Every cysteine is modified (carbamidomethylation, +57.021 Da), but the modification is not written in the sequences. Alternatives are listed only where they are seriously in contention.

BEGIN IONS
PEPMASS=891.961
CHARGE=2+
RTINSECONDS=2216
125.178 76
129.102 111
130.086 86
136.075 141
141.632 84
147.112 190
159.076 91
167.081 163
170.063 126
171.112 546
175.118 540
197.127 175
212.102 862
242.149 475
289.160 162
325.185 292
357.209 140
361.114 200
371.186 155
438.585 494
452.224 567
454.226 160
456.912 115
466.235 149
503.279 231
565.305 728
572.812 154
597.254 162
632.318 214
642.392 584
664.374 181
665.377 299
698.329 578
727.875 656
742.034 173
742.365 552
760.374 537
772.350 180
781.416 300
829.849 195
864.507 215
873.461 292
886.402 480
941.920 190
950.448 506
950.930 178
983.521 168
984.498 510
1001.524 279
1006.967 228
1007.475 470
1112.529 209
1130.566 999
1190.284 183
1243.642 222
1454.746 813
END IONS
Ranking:
  LGASPNLEQLQEENLK, 0.99
PTMs: none | Share of listed intensity explained: 42% | Cleavages seen: 11 of 15 | Organism: Homo sapiens | Precursor neutral mass: 1781.907 Da | Stretches of unproven order: L1-G2, P5-N6, E13-L15
Peak annotations: 147.112 y1+; 503.279 y4+; 632.318 y5+; 760.374 y6+; 873.461 y7+; 1001.524 y8+; 1130.566 y9+; 1243.642 y10+; 1454.746 y12+; 727.875 y12++; 171.112 b2+; 242.149 b3+; 129.102 y1-H2O+; 130.086 y1-NH3+; 357.209 y3-NH3+; 742.365 y6-H2O+; 983.521 y8-H2O+; 984.498 y8-NH3+; 325.185 PNL internal; 454.226 PNLE internal

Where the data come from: The sample material stems from Homo sapiens. Fragmentation used: HCD.